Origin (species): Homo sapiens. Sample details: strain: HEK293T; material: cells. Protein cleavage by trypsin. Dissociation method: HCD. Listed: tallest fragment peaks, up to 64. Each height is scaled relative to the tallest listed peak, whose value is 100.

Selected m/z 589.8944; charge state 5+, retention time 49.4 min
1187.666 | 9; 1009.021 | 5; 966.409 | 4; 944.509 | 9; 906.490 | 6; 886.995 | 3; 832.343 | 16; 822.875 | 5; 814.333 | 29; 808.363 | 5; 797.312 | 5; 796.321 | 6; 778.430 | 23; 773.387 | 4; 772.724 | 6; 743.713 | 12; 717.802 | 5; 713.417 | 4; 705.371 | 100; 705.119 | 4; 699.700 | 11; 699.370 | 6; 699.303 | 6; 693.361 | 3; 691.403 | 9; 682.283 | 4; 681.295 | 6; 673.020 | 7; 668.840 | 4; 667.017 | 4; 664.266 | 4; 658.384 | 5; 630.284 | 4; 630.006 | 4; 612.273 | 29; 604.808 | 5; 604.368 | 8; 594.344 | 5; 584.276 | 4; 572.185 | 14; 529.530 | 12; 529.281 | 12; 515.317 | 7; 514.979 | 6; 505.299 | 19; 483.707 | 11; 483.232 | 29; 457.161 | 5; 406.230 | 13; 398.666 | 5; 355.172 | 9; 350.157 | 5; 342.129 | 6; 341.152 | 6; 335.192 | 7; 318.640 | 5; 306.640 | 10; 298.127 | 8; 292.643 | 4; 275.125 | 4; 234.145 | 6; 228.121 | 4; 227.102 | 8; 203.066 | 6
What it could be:
  ESRQESDPEDDDVKKPALQSSVVATSK (prob. 99%)
Modified residues: none | Chemical formula: C121H201N35O50 | Explained intensity: 73% | Backbone bonds with an ion: 17 of 26 | Source protein: Pinin (PNN, Q9H307) | Species: Homo sapiens | Precursor neutral mass: 2944.436 Da | Order not fixed by the main ion series: E1-E5, V13-K14, P16-L18, S26-K27
Assignments: 203.066 -> internal-SD, 227.102 -> internal-PE, 234.145 -> y2, 306.640 -> b5-H2O^2, 335.192 -> y3, 342.129 -> internal-DPE, 350.157 -> b6-H2O^2, 355.172 -> b3-H2O, 406.230 -> y4, 457.161 -> internal-DPED, 483.232 -> b4-H2O, 505.299 -> y5, 514.979 -> y15^3, 515.317 -> y15^3 iso1, 572.185 -> internal-PEDDD, 604.368 -> y6, 612.273 -> b5-H2O, 630.006 -> y18^3, 630.284 -> b5, 658.384 -> y13^2, 673.020 -> y19^3, 691.403 -> y7, 699.303 -> b6-H2O, 705.371 -> y20^3, 743.713 -> y21^3, 772.724 -> y22^3, 778.430 -> y8, 814.333 -> b7-H2O, 832.343 -> b7, 886.995 -> y17^2, 906.490 -> y9, 944.509 -> y18^2, 1009.021 -> y19^2, 1187.666 -> y12